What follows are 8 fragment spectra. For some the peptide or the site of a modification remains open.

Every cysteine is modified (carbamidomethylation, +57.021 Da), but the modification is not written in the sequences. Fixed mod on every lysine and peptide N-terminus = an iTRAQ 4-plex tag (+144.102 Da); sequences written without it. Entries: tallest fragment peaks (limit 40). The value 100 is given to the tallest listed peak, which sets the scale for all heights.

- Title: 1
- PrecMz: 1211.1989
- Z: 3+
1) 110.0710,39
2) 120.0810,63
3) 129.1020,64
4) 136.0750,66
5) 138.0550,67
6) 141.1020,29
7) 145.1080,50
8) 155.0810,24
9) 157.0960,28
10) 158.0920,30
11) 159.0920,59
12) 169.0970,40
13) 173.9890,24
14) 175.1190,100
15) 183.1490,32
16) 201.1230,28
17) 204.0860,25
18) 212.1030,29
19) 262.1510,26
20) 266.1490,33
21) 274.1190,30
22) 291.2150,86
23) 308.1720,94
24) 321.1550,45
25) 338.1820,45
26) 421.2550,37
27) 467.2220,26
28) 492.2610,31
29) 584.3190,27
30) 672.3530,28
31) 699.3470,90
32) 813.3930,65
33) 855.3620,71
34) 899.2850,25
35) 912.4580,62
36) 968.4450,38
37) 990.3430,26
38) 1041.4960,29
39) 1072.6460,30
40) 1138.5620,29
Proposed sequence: YIYDNVENQWQEFDM[Oxidation]NQDGLISWDEYR as its M+1 isotope, probability 0.65; or YIYDNVENQW[Oxidation]QEFDMNQDGLISWDEYR as its M+1 isotope, probability 0.10; or YIYDNVEN[Deamidated]QWQEFDM[Oxidation]NQDGLISWDEYR, probability 0.10; or YIYDNVENQWQEFDM[Oxidation]N[Deamidated]QDGLISWDEYR, probability 0.05
Neutral mass: 3630.575 Da (M+1 peak)
Assignments, assuming the first: 120.08 [F immonium]; 136.08 [Y immonium]; 145.11 [intact tag]; 158.09 [y1-NH3]; 159.09 [W immonium]; 175.12 [y1]; 201.12 [internal-IS]; 274.12 [internal-SW]; 308.17 [b1]; 321.16 [y2-NH3]; 338.18 [y2]; 421.26 [b2]; 467.22 [y3]; 584.32 [b3]; 699.35 [b4]; 813.39 [b5]; 855.36 [y6]; 912.46 [b6]; 968.45 [y7]; 1041.50 [b7]

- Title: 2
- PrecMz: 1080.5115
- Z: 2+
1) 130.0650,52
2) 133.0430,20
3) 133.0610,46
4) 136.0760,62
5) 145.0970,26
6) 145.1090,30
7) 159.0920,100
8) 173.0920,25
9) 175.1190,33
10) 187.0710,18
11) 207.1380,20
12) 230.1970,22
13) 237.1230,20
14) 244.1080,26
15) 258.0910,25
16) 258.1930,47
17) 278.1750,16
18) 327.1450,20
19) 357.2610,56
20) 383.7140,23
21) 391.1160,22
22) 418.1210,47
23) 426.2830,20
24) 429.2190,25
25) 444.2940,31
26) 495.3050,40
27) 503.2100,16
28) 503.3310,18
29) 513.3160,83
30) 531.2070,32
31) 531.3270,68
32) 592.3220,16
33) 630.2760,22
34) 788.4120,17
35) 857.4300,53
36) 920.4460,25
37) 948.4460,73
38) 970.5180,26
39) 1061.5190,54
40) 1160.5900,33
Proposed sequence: LVSSPCCIVTSTYGWTAN, probability 0.99
Mods: only the fixed ones | Neutral mass: 2159.008 Da | Cleavage: one end was not made by the enzyme
Assignments: 133.04 [C(cam) immonium]; 133.06 [y1]; 136.08 [Y immonium]; 145.10 [internal-TA-CO]; 145.11 [intact tag]; 159.09 [W immonium]; 173.09 [internal-TA]; 187.07 [y2-NH3]; 230.20 [a1]; 244.11 [internal-GW]; 258.09 [internal-PC]; 258.19 [b1]; 357.26 [b2]; 418.12 [internal-PCC]; 426.28 [b3-H2O]; 444.29 [b3]; 503.33 [a4]; 513.32 [b4-H2O]; 531.21 [internal-PCCI]; 531.33 [b4]; 630.28 [internal-PCCIV]; 788.41 [b6]; 920.45 [a7]; 948.45 [b7]; 1061.52 [b8]; 1160.59 [b9]

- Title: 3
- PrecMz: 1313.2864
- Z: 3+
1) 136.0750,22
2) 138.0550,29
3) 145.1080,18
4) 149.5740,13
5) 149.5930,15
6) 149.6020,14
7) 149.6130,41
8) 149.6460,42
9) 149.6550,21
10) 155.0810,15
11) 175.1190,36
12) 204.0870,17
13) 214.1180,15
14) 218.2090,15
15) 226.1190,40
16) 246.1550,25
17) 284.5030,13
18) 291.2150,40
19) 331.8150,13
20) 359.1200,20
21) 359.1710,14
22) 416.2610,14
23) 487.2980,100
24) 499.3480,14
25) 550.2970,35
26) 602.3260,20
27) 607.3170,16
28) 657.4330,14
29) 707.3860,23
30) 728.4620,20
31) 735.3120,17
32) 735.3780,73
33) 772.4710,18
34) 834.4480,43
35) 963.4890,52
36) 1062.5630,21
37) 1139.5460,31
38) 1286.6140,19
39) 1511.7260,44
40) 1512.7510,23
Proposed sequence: IYEGQVEVN[Deamidated]GGEYNVESIDGQPGAFTCYLDAGLAR as its M+1 isotope, probability 0.50; or IYEGQVEVNGGEYNVESIDGQPGAFTCYLDAGLAR as its M+2 isotope, probability 0.25; or IYEGQVEVNGGEYN[Deamidated]VESIDGQPGAFTCYLDAGLAR as its M+1 isotope, probability 0.10; or another sequence or form, probability 0.15
Deamidation and a 13C precursor both add about 1 Da.
Neutral mass: 3936.837 Da (M+1 peak)
Assignments, assuming the first: 136.08 [Y immonium]; 145.11 [intact tag]; 155.08 [internal-PG]; 175.12 [y1]; 214.12 [internal-NV]; 226.12 [internal-QP]; 246.16 [y2]; 359.12 [internal-N[Deamidated]GGE]; 416.26 [y4]; 487.30 [y5]; 550.30 [b3]; 602.33 [y6]; 607.32 [b4]; 707.39 [a5]; 735.38 [b5]; 834.45 [b6]; 963.49 [b7]; 1062.56 [b8]; 1139.55 [y10]; 1286.61 [y11]; 1511.73 [y14]

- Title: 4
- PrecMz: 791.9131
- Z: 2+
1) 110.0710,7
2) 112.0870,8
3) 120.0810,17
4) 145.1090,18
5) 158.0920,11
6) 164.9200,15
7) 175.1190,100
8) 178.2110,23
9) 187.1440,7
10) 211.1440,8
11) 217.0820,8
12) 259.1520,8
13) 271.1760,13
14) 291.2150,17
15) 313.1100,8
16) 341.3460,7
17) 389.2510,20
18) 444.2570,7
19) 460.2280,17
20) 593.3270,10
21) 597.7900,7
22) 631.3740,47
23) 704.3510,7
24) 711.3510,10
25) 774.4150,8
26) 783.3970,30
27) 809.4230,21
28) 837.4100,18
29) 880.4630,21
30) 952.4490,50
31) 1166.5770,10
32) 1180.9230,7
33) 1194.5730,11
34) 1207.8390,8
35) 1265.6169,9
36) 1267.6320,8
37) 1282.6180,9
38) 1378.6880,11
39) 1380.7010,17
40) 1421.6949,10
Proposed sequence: NSNILEDLETLR and a sodium ion in place of a proton (+21.982 Da), position not fixed by the fragments, probability 0.90
Neutral mass: 1581.812 Da
Assignments: 112.09 [R-NH3 immonium]; 145.11 [intact tag]; 158.09 [y1-NH3]; 175.12 [y1]; 259.15 [b1]; 271.18 [y2-NH3]; 389.25 [y3]; 460.23 [b3]; 631.37 [y5]; 783.40 [prec-NH3++]; 952.45 [b7]; 1166.58 [a9]; 1194.57 [b9]

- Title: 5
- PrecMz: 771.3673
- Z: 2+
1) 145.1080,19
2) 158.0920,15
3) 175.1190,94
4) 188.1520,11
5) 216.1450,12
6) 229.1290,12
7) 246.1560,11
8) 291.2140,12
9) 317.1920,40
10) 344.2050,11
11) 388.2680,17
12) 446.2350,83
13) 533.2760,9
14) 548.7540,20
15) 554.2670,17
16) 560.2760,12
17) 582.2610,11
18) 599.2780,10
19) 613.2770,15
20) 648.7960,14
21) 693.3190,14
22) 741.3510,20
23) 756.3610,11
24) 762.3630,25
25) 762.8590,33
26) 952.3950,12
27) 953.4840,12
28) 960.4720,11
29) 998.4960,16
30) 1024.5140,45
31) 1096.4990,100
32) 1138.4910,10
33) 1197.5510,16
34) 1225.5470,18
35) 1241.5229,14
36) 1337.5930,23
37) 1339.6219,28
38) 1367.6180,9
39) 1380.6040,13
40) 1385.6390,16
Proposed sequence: AQSELSGAADEAAR and a sodium ion in place of a proton (+21.982 Da), position not fixed by the fragments, probability 0.90
Neutral mass: 1540.720 Da
Assignments: 145.11 [intact tag]; 158.09 [y1-NH3]; 175.12 [y1]; 188.15 [a1]; 216.15 [b1]; 229.13 [y2-NH3]; 246.16 [y2]; 317.19 [y3]; 344.21 [b2]; 446.24 [y4]; 554.27 [a4]; 582.26 [b4]; 762.36 [prec-H2O++]; 762.86 [prec-NH3++]; 960.47 [y10]; 1096.50 [b10]; 1197.55 [a11]; 1225.55 [b11]; 1339.62 [a13]; 1367.62 [b13]

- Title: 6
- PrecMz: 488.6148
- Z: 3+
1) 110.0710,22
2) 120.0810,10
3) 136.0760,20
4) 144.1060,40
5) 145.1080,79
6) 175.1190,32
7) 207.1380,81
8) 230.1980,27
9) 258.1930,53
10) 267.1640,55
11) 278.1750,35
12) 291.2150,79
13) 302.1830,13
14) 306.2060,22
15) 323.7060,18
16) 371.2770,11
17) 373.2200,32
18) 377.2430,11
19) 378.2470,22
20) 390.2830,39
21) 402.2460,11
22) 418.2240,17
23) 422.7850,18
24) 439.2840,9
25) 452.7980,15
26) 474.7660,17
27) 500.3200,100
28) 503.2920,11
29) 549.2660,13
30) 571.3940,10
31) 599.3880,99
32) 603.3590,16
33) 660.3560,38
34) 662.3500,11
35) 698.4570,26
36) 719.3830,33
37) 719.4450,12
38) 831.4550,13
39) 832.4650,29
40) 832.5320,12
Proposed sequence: LCIEVTPQSK as its M+1 isotope, probability 0.90
Mods: only the fixed ones | Neutral mass: 1462.823 Da (M+1 peak)
Assignments: 145.11 [intact tag]; 230.20 [a1]; 258.19 [b1]; 291.22 [y1]; 302.18 [y4++]; 378.25 [y2]; 418.22 [b2]; 603.36 [y4]; 660.36 [b4]

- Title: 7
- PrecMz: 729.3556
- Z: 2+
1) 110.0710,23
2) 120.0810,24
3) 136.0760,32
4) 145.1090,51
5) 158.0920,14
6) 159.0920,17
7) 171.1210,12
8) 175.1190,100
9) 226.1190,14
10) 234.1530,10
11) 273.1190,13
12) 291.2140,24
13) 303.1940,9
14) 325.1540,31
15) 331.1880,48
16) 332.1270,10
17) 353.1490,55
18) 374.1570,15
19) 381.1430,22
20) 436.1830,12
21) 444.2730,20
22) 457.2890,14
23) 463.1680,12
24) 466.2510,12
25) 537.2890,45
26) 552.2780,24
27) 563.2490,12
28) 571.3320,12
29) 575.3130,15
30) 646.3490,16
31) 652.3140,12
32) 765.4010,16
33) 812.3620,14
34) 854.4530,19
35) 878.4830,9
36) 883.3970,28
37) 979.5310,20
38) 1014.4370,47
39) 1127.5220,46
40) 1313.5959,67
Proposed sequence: GQ[Deamidated]IMAYCNSLR, probability 0.40; or GQIMAYCNSLR as its M+1 isotope, probability 0.40; or another sequence or form, probability 0.20
Deamidation and a 13C precursor both add about 1 Da.
Neutral mass: 1456.697 Da
Assignments, assuming the first: 136.08 [Y immonium]; 145.11 [intact tag]; 158.09 [y1-NH3]; 175.12 [y1]; 325.15 [y5++]; 812.36 [y6]; 883.40 [y7]; 1014.44 [y8]; 1127.52 [y9]

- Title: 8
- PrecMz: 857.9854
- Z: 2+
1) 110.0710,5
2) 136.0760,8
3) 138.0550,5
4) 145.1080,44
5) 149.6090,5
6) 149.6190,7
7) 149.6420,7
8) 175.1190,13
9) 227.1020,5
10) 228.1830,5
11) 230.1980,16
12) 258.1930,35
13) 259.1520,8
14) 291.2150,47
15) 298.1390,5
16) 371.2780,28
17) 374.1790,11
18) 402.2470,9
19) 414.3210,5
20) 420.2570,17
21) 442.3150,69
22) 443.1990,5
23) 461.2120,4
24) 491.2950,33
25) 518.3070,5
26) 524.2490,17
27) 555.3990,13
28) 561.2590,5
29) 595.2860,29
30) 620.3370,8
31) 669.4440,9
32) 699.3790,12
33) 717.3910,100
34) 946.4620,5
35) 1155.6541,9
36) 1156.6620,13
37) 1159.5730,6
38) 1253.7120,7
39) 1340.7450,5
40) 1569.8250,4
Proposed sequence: IIAINVNDPEAEK as its M+1 isotope, probability 0.99
Mods: only the fixed ones | Neutral mass: 1713.956 Da (M+1 peak)
Assignments: 145.11 [intact tag]; 227.10 [internal-PE]; 230.20 [a1]; 258.19 [b1]; 291.22 [y1]; 298.14 [internal-PEA]; 371.28 [b2]; 402.25 [y2-H2O]; 414.32 [a3]; 420.26 [y2]; 442.32 [b3]; 491.30 [y3]; 555.40 [b4]; 620.34 [y4]; 669.44 [b5]; 699.38 [y5-H2O]; 717.39 [y5]; 946.46 [y7]; 1159.57 [y9]

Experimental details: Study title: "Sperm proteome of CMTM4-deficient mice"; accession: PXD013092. The sample was obtained from Mus musculus. Sample details: material: sperm; itraq mix: Cmtm4 knockout and wild type. Cleavage enzyme: trypsin. The spectra were recorded on Q Exactive.